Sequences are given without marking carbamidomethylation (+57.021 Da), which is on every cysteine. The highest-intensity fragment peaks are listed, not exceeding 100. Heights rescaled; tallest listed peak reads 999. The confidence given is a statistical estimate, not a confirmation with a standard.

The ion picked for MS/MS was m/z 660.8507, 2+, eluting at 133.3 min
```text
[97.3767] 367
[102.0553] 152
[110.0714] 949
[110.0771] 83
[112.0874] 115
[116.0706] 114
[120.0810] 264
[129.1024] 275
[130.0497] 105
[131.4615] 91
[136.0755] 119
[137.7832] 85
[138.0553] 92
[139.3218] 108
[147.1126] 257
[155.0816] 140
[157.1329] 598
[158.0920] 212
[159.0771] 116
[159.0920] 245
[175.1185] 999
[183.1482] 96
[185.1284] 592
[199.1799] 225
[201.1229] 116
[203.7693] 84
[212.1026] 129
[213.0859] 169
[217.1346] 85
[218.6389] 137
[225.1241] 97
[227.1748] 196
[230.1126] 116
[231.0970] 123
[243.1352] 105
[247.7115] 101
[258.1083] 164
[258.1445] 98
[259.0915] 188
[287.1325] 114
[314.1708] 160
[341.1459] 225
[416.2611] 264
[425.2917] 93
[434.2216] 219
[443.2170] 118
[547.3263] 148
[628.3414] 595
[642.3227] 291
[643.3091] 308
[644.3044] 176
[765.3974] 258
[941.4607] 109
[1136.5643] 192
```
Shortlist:
1) ALEEIHPDQLR: almost certain
Modifications: none
Calculated monoisotopic mass: 1319.6834 Da
Mass error: +2.6 ppm
Peptide ends: one end was not made by the enzyme
Peak identities:
175.1185 y1
416.2611 y3
628.3414 y5
765.3974 y6
1136.5643 y9
185.1284 b2
314.1708 b3
443.2170 b4
158.0920 y1-NH3
157.1329 a2
213.0859 internal-PD
225.1241 internal-LE-H2O
231.0970 internal-EE-CO
243.1352 internal-LE
259.0915 internal-EE
341.1459 internal-PDQ
102.0553 imm. E
110.0714 imm. H
112.0874 imm. R-NH3

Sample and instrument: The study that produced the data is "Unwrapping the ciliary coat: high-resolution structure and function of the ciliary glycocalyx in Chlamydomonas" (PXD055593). Derived from Chlamydomonas reinhardtii. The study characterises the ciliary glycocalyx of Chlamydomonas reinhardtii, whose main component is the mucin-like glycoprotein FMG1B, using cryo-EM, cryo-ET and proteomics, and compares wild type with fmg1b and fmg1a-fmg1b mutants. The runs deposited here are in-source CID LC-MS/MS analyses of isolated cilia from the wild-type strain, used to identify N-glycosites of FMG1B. The sample: strain: M32; genotype: wild type; material: isolated cilia. Digest: trypsin. Spectra were acquired by HCD fragmentation; the instrument was Q Exactive HF.